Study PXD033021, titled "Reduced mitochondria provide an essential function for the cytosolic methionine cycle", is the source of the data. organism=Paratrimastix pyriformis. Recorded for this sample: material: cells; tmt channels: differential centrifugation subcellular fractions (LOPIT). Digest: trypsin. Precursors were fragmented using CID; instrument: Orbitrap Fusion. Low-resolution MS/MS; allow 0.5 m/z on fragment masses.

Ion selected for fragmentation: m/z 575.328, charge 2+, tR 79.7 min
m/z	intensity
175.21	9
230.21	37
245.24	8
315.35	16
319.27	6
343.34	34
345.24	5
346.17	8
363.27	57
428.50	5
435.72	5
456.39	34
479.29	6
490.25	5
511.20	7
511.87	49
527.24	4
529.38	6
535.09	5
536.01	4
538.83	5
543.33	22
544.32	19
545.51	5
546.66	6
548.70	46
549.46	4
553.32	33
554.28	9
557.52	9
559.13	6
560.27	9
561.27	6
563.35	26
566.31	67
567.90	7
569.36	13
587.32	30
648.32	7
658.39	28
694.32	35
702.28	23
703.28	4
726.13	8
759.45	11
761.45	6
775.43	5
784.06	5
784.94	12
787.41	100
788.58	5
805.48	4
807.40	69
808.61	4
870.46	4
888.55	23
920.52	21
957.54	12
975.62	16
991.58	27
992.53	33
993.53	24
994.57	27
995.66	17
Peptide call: [TMT6plex]-LLMAETSR, confident
Explained intensity: 52% | Bond coverage: 7 of 7 | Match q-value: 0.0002 | Source protein: AP-2 complex subunit alpha-1 (PAPYR_3269, A0ABQ8USV9) | Taxon: Paratrimastix pyriformis
Peak assignments: 175.21 -> y1 | 363.27 -> y3 | 563.35 -> y5 | 694.32 -> y6 | 807.40 -> y7 | 343.34 -> b1 | 456.39 -> b2 | 587.32 -> b3 | 658.39 -> b4 | 787.41 -> b5 | 888.55 -> b6 | 975.62 -> b7 | 245.24 -> y2-NH3 | 345.24 -> y3-H2O | 346.17 -> y3-NH3 | 569.36 -> b3-H2O | 870.46 -> b6-H2O | 957.54 -> b7-H2O | 315.35 -> a1 | 428.50 -> a2 | 566.31 -> p-H2O^2 | 788.58 -> b5 iso1